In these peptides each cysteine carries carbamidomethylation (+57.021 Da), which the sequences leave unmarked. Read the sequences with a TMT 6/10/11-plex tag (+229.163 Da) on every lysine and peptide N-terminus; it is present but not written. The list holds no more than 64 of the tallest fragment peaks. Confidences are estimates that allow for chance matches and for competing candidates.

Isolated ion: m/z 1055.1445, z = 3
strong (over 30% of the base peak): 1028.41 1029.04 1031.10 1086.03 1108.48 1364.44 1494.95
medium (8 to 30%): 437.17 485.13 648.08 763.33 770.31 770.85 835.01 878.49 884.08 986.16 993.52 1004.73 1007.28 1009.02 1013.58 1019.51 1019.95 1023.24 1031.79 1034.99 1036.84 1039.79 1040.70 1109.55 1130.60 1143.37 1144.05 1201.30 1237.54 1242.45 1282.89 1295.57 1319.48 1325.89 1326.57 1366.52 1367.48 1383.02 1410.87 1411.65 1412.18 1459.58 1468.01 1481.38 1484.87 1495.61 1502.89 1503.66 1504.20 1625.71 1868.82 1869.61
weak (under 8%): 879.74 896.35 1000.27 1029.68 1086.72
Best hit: LGLSYDDDEEEEEDEKQEDMMR
Confidence: 0.99
Monoisotopic mass: 3162.3899 Da | Share of listed intensity explained: 47% | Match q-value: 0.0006 | Source protein: Der GTPase-activating protein YihI (yihI, Q8X8G9) | Protein positions: 142-163 | Residues the ladder does not order: L1-G2, E13-D14, E15-Q17, E18-D19
Assignments:
mz,ion
1364.44,b19²⁺
1494.95,b21²⁺
1028.41,y14²⁺
1086.03,y15²⁺
1108.48,b8
993.52,b7
1109.55,b8+i
770.31,y10²⁺
1201.30,y17²⁺
763.33,b5
1019.51,y14-H2O²⁺
1325.89,y19²⁺
1295.57,y8
1143.37,y16²⁺
878.49,b6
835.01,y11²⁺
1383.02,y20²⁺
437.17,y3
1410.87,y9 or y21²⁺
1868.82,b14
1366.52,b10
1237.54,b9
1495.61,b11
1242.45,b17²⁺
1282.89,y18²⁺

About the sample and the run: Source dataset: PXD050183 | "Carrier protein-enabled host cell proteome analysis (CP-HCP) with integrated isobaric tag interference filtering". This sample is of Escherichia coli origin. Recorded for this sample: strain: DH5-alpha; material: cell lysate digest; medium: LB broth. Enzyme: trypsin. The instrument was Orbitrap Fusion, and the fragmentation method was CID. The fragment scans are low resolution (about ±0.5 m/z).